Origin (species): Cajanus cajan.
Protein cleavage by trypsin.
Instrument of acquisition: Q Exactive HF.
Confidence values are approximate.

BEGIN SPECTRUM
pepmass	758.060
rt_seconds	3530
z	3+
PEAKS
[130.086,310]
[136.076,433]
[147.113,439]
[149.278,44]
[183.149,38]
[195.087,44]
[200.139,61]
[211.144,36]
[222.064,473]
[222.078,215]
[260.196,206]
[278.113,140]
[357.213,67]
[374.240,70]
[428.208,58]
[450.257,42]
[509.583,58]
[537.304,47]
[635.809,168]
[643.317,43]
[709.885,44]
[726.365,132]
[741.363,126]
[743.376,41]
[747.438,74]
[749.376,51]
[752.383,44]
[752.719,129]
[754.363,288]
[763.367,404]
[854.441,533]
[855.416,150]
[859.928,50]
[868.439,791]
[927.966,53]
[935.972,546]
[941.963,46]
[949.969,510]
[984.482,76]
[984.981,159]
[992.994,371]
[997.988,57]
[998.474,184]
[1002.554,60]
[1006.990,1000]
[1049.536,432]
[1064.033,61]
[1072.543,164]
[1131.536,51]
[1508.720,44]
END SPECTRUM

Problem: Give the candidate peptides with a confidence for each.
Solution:
- RGHVFEEMQRPGTPLYNIK | confident

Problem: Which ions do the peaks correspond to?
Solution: {"1006.99": "b17^2", "868.44": "b15^2", "949.97": "b16^2", "147.11": "y1", "136.08": "immonium Y", "1049.54": "y18-H2O^2", "763.37": "b13^2", "130.09": "y1-NH3", "754.36": "b13-H2O^2", "260.20": "y2", "998.47": "b17-NH3^2", "635.81": "b10^2", "855.42": "b7", "278.11": "int(YN)", "726.37": "b6", "747.44": "y6", "374.24": "y3", "357.21": "y3-NH3", "1002.55": "y9", "428.21": "b7^2", "997.99": "b17-H2O^2", "859.93": "b15-NH3^2", "537.30": "y4", "752.38": "parent-NH3^3", "195.09": "int(GH)", "450.26": "b4", "183.15": "int(PL-CO)", "211.14": "int(PL)"}

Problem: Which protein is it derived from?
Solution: Elongation factor 2 (KK1_041698, A0A151R3J4), residues 740 to 758; it is shared, with other genes numbering 1.

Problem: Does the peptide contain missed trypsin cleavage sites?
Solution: Yes, 1: after R1.